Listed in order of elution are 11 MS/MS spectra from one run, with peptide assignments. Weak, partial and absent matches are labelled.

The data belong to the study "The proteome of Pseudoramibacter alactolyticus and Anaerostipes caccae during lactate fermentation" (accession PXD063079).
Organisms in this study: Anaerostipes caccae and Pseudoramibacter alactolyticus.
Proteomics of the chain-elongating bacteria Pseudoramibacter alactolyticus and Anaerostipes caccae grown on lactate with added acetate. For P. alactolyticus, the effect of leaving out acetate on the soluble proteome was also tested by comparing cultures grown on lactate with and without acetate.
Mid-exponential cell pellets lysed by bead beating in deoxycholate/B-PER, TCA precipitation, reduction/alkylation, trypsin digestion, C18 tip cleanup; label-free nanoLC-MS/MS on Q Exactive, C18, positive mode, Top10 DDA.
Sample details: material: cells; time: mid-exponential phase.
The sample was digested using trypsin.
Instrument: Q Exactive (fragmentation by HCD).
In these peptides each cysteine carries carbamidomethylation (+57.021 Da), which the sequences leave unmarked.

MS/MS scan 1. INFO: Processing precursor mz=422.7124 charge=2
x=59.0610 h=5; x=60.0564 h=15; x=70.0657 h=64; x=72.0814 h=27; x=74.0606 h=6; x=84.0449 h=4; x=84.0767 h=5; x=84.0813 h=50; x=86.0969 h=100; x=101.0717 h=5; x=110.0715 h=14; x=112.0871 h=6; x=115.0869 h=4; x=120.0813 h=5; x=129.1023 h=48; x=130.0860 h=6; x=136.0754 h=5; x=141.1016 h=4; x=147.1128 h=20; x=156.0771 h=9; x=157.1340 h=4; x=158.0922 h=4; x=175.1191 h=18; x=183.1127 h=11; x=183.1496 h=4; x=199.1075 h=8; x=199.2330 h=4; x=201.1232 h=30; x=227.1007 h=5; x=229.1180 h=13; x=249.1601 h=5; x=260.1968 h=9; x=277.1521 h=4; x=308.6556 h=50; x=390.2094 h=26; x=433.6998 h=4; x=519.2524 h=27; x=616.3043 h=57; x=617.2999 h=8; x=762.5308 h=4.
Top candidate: IDPETNR
How sure: weak
Interpreted peaks:
y1	175.1191
y3	390.2094
y4	519.2524
y5	616.3043
y5^2+	308.6556
b2	229.1180
y1-17	158.0922
a2	201.1232
int(PE-28)	199.1075
int(PE)	227.1007
Imm-P	70.0657
Imm-T	74.0606
Imm-E-18	84.0449
Imm-L/I	86.0969
Imm-R-17	112.0871

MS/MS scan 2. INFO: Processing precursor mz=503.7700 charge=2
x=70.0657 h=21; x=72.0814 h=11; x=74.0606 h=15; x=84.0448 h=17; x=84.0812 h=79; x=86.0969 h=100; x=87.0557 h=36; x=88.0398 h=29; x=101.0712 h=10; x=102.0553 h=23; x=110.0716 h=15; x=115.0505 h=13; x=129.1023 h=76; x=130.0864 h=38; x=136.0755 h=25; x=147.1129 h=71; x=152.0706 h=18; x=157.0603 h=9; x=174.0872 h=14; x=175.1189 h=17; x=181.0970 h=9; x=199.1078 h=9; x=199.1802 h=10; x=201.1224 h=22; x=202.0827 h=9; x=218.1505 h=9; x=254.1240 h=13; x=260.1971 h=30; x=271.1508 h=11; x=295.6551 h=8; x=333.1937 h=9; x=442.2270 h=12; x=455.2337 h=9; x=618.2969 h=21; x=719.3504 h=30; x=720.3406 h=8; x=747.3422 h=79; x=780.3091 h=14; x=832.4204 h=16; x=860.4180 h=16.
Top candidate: NRPSYELK
How sure: moderate
Interpreted peaks:
y1	147.1129
y2	260.1971
b2	271.1508
b4	455.2337
b5	618.2969
b6	747.3422
b7	860.4180
y1-18	129.1023
y1-17	130.0864
y6-17	719.3504
b2-17	254.1240
a1	87.0557
Imm-P	70.0657
Imm-E-18	84.0448
Imm-K-17	84.0812
Imm-L/I	86.0969
Imm-E	102.0553
Imm-Y	136.0755

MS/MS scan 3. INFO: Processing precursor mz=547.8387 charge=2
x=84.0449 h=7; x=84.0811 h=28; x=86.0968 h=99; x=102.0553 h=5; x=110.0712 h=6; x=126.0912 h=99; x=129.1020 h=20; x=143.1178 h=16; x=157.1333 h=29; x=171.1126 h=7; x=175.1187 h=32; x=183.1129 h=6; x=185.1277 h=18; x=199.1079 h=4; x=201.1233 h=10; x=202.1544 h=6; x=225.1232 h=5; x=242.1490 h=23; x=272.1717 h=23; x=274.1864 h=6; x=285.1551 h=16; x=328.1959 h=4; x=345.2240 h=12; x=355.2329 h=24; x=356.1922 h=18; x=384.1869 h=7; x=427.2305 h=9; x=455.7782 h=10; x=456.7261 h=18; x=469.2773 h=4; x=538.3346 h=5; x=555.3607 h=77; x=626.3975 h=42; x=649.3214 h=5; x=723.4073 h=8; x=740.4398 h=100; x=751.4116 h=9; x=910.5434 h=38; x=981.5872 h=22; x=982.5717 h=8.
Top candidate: IAK[+42.0106]NAPIAVR
How sure: very strong
Modified residues: acetylation on K3; Bond coverage: 8 of 9; Stretches of unproven order: P6-I7
Interpreted peaks:
y1	175.1187
y2	274.1864
y3	345.2240
y5	555.3607
y6	626.3975
y7	740.4398
y8	910.5434
y8^2+	455.7782
y9	981.5872
b2	185.1277
b3	355.2329
b4	469.2773
y3-17	328.1959
y5-17	538.3346
y7-17	723.4073
a2	157.1333
int(AV)	171.1126
int(AK[+42.0106])	242.1490
int(K[+42.0106]N)	285.1551
int(AK[+42.0106]N)	356.1922
int(AK[+42.0106]NA)	427.2305
Imm-L/I	86.0968
Imm-K(ac)-17	126.0912
Imm-K(ac)	143.1178

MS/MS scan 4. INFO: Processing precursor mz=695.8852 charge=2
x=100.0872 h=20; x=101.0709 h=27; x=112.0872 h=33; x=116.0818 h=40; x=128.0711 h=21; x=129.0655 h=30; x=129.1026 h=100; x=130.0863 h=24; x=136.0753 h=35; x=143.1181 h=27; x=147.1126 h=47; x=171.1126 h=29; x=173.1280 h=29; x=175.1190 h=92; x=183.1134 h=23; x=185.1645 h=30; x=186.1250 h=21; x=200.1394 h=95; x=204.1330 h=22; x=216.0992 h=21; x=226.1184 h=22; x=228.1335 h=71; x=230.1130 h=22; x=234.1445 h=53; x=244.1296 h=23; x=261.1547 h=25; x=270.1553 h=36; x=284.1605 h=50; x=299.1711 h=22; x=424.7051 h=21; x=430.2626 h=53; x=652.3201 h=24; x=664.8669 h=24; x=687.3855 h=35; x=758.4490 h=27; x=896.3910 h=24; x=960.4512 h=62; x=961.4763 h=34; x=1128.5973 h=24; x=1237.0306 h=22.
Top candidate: unassigned

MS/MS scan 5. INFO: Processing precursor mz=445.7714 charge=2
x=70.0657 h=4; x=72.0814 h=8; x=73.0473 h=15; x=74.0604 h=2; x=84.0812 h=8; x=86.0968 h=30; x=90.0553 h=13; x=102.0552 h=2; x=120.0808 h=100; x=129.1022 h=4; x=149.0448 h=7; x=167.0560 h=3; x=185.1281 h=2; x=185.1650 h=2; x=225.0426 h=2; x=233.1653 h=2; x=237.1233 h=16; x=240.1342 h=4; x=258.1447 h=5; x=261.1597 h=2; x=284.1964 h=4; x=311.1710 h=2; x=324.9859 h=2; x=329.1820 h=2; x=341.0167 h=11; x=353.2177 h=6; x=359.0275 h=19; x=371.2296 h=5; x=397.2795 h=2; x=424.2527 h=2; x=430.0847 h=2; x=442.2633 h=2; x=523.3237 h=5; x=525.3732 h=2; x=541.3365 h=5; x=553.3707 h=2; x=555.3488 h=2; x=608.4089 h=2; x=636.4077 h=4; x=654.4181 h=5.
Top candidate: EKIVALFA
How sure: moderate
Interpreted peaks:
y1	90.0553
y2	237.1233
b2	258.1447
b3	371.2296
b5	541.3365
b6	654.4181
b2-18	240.1342
b3-18	353.2177
b5-18	523.3237
b6-18	636.4077
a1	102.0552
int(AL)	185.1281
int(LF-28)	233.1653
int(LF)	261.1597
int(IVA)	284.1964
int(IVAL)	397.2795
Imm-V	72.0814
Imm-K-17	84.0812
Imm-L/I	86.0968
Imm-F	120.0808

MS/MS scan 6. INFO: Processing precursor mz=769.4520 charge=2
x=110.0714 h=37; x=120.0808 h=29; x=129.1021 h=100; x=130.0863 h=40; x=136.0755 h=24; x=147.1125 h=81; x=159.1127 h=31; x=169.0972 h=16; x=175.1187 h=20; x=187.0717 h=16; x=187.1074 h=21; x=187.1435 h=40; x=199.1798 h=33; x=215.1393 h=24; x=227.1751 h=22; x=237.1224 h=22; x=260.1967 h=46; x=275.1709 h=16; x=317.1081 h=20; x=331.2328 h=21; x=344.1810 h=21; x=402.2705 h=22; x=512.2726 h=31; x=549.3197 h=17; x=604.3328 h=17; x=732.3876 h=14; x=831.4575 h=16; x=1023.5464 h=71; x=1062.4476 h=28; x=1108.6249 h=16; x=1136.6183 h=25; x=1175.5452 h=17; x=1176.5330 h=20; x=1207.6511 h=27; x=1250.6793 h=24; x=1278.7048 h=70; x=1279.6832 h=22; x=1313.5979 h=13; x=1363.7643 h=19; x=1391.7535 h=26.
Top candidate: LIVDRPEEAIAALK
How sure: strong
Modified residues: none; Bond coverage: 7 of 13; Protein match: ACT domain protein (HMP0721_0992, E6MG59); Stretches of unproven order: V3-D4, R5-A9
Interpreted peaks:
y1	147.1125
y2	260.1967
y3	331.2328
y4	402.2705
y10^2+	549.3197
b2	227.1751
b9	1023.5464
b9^2+	512.2726
b10	1136.6183
b11^2+	604.3328
b12	1278.7048
y1-18	129.1021
y1-17	130.0863
a2	199.1798

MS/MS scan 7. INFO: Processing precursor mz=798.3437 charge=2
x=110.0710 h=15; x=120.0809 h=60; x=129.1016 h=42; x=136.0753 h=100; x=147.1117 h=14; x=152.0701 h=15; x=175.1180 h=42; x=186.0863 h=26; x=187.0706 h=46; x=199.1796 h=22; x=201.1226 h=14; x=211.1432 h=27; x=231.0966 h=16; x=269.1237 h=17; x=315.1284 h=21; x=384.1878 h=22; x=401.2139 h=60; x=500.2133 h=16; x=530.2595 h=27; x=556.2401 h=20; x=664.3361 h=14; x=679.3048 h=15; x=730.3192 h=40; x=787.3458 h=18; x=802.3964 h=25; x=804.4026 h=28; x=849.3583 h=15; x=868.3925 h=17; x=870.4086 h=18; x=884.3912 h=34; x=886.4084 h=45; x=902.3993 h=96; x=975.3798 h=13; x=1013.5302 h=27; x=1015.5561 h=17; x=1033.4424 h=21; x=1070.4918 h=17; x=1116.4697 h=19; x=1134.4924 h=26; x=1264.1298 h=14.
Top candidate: unidentified

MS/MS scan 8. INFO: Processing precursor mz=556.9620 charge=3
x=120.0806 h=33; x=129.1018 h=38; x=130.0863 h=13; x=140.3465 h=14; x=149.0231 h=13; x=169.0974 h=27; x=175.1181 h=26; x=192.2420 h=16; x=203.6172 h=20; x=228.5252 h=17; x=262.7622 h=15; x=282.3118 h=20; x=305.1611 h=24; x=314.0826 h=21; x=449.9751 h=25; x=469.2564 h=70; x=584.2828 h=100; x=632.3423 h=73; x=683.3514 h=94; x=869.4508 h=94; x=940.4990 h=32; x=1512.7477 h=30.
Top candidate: GKDLAFPASVVDFFR
How sure: very strong
Modified residues: none; Bond coverage: 6 of 14; Protein match: Pyruvate carboxylase (pyc, E6ME66); Stretches of unproven order: G1-F6, P7-A8, S9-V10
Interpreted peaks:
y1	175.1181
y3	469.2564
y4	584.2828
y5	683.3514
y7	869.4508
b6	632.3423
y2-17	305.1611
b2-17	169.0974
Imm-F	120.0806

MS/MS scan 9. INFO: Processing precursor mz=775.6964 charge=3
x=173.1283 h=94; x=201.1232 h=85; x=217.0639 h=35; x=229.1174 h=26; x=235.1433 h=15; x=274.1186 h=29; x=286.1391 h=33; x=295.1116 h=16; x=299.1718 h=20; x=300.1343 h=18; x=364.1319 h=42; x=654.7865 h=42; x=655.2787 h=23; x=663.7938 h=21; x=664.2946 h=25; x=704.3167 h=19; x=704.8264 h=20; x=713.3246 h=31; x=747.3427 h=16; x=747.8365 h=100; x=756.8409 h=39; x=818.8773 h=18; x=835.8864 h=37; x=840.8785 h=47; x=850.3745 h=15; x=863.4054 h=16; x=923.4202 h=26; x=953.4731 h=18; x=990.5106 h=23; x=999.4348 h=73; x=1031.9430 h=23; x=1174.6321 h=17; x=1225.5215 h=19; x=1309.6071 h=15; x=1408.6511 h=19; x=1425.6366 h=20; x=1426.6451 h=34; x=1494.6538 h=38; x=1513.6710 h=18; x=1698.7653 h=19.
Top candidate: unassigned

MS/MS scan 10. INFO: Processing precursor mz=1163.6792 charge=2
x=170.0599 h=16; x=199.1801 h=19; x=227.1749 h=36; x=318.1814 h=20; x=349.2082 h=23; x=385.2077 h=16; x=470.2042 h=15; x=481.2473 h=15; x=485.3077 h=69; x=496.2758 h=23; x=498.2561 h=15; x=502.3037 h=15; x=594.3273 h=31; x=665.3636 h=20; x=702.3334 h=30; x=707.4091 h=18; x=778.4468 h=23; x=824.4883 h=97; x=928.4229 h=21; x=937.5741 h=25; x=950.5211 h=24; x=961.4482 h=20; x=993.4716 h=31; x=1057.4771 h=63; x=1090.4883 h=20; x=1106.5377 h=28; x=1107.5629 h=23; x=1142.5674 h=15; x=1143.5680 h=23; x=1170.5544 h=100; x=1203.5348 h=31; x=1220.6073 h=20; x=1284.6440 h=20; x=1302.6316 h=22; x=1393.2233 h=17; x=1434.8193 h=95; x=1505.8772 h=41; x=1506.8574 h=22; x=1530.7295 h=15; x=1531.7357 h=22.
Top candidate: unassigned

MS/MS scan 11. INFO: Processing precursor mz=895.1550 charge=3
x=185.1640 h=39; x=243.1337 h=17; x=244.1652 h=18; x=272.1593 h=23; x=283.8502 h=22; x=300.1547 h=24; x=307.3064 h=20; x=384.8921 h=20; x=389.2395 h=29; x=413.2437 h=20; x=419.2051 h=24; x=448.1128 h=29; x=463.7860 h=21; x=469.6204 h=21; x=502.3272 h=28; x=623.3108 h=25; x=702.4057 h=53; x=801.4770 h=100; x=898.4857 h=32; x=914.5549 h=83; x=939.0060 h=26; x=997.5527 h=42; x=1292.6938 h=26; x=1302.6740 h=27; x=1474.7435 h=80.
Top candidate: IVTGLVEK[+42.0106]DLVGDCDLIVEAILEK
How sure: moderate
Runners-up: [+42.0106]-IVTGLVEKDLVGDCDLIVEAILEK (very weak)
The site of the modification is ambiguous.
Protein match: 3-hydroxybutyryl-CoA dehydrogenase (HMP0721_1665, E6MHW0)
Interpreted peaks, assuming the first:
y3	389.2395
y4	502.3272
y6	702.4057
y7	801.4770
y8	914.5549
y11	1302.6740
y13	1474.7435
b9	997.5527
a2	185.1640
int(LE)	243.1337
int(TGL)	272.1593
int(EK[+42.0106])	300.1547
int(GDCD)	448.1128